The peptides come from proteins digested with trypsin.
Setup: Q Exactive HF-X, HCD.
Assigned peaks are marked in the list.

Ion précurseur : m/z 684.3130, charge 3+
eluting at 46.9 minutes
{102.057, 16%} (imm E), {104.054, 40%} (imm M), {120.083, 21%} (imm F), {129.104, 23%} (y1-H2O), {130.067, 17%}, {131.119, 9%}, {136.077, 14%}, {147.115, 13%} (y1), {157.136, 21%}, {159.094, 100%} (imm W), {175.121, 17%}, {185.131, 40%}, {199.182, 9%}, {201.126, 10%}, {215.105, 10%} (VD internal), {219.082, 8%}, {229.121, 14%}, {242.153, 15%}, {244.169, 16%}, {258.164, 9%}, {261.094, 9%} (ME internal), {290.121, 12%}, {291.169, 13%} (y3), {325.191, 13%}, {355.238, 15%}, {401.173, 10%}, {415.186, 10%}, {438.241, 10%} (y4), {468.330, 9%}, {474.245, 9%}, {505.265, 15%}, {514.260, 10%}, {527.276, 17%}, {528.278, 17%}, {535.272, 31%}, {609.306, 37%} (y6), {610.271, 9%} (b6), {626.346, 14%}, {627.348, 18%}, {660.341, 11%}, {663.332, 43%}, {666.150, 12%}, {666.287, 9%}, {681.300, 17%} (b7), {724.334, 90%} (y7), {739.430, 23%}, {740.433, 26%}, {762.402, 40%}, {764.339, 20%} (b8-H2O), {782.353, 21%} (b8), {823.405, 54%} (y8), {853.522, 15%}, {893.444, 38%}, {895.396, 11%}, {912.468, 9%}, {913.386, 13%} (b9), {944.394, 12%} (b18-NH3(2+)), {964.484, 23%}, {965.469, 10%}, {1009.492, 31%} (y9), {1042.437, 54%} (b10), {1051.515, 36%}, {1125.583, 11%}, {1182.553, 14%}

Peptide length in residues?
Peptide length = 19 residues.

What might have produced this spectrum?
ASAHENATMEWVDGNFGSK, probability 99%
Likely co-fragmented peptide: LAMSAMVQGTAMR (2+), giving y1 175.121, b2 185.131, b5 474.245, y5 535.272, y6 663.332, y7 762.402, y8 893.444, y9 964.484, y10 1051.515, y11 1182.553